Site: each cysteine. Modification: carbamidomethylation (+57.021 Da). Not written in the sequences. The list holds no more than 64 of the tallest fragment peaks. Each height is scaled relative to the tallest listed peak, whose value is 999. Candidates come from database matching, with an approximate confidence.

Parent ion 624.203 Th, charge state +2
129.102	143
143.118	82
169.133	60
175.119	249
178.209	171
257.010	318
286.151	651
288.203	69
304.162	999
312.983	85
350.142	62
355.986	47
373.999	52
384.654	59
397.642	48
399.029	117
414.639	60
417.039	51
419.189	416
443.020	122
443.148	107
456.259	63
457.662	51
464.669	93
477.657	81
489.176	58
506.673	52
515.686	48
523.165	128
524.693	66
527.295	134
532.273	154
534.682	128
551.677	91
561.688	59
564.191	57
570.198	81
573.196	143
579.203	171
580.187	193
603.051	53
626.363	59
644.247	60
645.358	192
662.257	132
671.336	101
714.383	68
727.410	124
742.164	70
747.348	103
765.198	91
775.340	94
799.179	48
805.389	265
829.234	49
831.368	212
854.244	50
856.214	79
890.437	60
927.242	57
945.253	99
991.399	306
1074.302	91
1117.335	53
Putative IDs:
1. DNCCILDER with an iron(III) ion in place of three protons (+52.911 Da) (unlocalised) - 0.90
Observed mass: 1246.391 Da
Peak identities:
ion	m/z
y1	175.119
y2	304.162
y3	419.189
y4	532.273
y5	645.358
y6	805.389
b3	443.020
b4	603.051
y2-H2O	286.151

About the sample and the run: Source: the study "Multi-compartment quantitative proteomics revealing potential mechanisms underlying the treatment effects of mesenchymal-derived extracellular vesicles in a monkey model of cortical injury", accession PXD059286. The biological source of the sample is Macaca mulatta. Conditions of this sample: material: depleted plasma; health: cortical injury of primary motor cortex; time: 14 days after injury (before second infusion). Proteins were digested with trypsin. Instrument used: Orbitrap Fusion Lumos. Fragmentation used: HCD.